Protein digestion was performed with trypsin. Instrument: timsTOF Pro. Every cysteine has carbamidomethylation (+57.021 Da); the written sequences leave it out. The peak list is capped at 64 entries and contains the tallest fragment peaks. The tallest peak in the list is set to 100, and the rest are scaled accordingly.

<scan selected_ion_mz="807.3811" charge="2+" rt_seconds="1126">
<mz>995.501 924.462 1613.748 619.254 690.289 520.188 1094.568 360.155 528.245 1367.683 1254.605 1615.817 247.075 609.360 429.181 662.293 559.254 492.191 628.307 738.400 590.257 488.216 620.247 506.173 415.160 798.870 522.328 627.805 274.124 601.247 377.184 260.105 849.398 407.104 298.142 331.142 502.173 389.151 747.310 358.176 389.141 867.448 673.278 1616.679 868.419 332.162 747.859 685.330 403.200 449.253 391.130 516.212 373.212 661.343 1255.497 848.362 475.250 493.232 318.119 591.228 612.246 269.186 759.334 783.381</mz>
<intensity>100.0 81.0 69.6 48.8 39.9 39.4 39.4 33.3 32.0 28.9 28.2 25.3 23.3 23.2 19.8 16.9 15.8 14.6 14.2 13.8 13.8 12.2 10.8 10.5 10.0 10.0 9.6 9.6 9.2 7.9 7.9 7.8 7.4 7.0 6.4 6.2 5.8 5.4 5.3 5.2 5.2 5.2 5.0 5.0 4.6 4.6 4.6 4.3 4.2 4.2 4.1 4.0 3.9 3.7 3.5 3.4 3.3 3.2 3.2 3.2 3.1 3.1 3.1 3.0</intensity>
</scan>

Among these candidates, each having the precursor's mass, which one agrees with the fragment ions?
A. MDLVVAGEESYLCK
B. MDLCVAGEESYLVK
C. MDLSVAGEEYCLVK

B (MDLCVAGEESYLVK). Matched b and y ions per candidate: 5 for A, 17 for B and 6 for C.

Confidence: confident
Fragment matches: 247.075 is b2, 260.105 is internal-CV, 331.142 is internal-CVA, 332.162 is a3, 360.155 is b3, 389.151 is internal-DLC, 488.216 is internal-DLCV, 492.191 is a4, 502.173 is b4-H2O, 520.188 is b4, 522.328 is y4, 601.247 is b5-H2O, 609.360 is y5, 619.254 is b5, 627.805 is y11++, 628.307 is y11++ iso1, 662.293 is a6, 690.289 is b6, 738.400 is y6, 747.310 is b7, 798.870 is precursor-NH3++, 867.448 is y7, 924.462 is y8, 995.501 is y9, 1094.568 is y10, 1254.605 is y11, 1255.497 is b11, 1367.683 is y12, 1613.748 is precursor